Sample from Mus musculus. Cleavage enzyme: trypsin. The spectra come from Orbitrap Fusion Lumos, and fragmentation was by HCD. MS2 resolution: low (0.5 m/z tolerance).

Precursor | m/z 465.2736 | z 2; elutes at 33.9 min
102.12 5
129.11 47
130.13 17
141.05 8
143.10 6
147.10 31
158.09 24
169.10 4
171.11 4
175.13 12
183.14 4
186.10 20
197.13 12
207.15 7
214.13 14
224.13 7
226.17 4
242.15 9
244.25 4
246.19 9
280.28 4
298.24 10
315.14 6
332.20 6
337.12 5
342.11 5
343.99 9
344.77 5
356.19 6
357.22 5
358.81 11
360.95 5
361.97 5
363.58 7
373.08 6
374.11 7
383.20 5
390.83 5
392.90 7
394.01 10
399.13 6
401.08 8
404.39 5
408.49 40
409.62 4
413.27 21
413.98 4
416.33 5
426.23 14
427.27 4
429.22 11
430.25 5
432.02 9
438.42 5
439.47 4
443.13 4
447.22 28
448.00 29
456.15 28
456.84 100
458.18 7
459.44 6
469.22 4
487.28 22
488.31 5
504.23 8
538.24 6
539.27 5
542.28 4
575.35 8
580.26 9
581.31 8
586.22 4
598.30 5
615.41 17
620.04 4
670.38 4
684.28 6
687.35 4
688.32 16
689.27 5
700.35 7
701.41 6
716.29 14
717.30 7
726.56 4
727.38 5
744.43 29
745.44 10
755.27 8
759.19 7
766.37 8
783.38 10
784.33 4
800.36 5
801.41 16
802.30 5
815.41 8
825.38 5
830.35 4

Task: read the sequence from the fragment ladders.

For the precursor at m/z 465.2736 in charge state 2+, the neutral mass is 928.533 Da.

The y series is read from the C-terminus and starts from water plus a proton (19.018):
y1 147.10: +128.08 = K/Q
y2 246.19: +99.09 = V
y4 487.28: +241.09 = a gap that could be K/Q + L/I
y5 615.41: +128.13 = K/Q
y6 744.43: +129.02 = E
y7 815.41: +70.98 = A
From the final y ion to the whole peptide (MH+): 114.13 = N

Starting from a proton (1.007), the b series reads from the N-terminus:
b2 186.10: +185.09 = a gap that could be A + N, or G + K/Q
b3 315.14: +129.04 = E
b4 443.13: +127.99 = K/Q
b6 684.28: +241.15 = a gap that could be K/Q + L/I
b7 783.38: +99.10 = V
The whole peptide (MH+ - H2O) lies 128.15 above the last b ion, matching K/Q

Partial sequence: NAE(K/Q)<241.15>V(K/Q).

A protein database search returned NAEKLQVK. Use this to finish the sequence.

241.15 Da is LQ, whose residues add up to 241.143.
Calculated mass 928.534 Da; observed 928.533 Da.

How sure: near certain, 99%
Assigned peaks: [(129.11, "y1-H2O"), (408.49, "y7++"), (147.10, "y1"), (744.43, "y6"), (456.15, "precursor-H2O++"), (158.09, "a2"), (487.28, "y4"), (186.10, "b2"), (615.41, "y5"), (426.23, "b4-NH3"), (745.44, "y6 isotope"), (783.38, "b7"), (246.19, "y2"), (815.41, "y7"), (766.37, "b7-NH3"), (538.24, "b5-H2O"), (315.14, "b3"), (356.19, "y3-H2O"), (684.28, "b6"), (488.31, "y4 isotope"), (727.38, "y6-NH3"), (169.10, "b2-NH3"), (443.13, "b4"), (784.33, "b7 isotope"), (427.27, "b4-NH3 isotope")]